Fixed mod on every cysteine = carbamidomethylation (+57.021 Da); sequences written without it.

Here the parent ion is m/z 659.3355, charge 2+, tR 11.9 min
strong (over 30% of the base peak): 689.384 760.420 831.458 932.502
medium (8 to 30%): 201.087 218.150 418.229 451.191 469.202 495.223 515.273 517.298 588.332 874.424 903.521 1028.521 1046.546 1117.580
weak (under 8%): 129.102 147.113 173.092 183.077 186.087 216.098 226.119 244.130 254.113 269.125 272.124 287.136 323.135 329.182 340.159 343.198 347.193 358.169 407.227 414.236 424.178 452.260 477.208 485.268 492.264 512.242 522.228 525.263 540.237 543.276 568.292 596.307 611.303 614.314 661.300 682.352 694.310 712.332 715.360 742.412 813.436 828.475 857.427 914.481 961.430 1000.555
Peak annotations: 129.10 -> y1-H2O, 147.11 -> y1, 173.09 -> a2, 183.08 -> b2-H2O, 186.09 -> int(AN), 201.09 -> b2, 216.10 -> int(NT), 218.15 -> y2, 244.13 -> a3, 254.11 -> b3-H2O, 269.13 -> int(ANT-H2O), 272.12 -> b3, 287.14 -> int(ANT), 329.18 -> y3-H2O, 343.20 -> int(ATAV), 347.19 -> y3, 358.17 -> int(AANT), 407.23 -> y9-H2O++, 418.23 -> y4, 469.20 -> b5-H2O, 517.30 -> y5, 540.24 -> b6-H2O, 588.33 -> y6, 689.38 -> y7, 712.33 -> b8-H2O, 742.41 -> y8-H2O, 760.42 -> y8, 831.46 -> y9, 932.50 -> y10, 1046.55 -> y11, 1117.58 -> y12
Rank 1: EAANTAATAVAEAK
Posterior probability: 99%
Competing matches: none
Theoretical neutral mass: 1316.6572 Da | Precursor mass error: -0.6 ppm | Source protein: Uncharacterized protein (PPAR00522_LOCUS7321, A0A7S0YDV1) | Residues: 272-285 | Precursor neutral mass: 1316.656 Da | Residues the ladder does not order: E1-A2

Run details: Sample species: Polytomella sp. SAG 198.80. Recorded for this sample: strain: SAG 198.80; material: cells; medium: HBP medium with butyrate (1 gC/L); time: exponential growth phase. Peptides were generated by digestion with trypsin. Instrument | Q Exactive HF.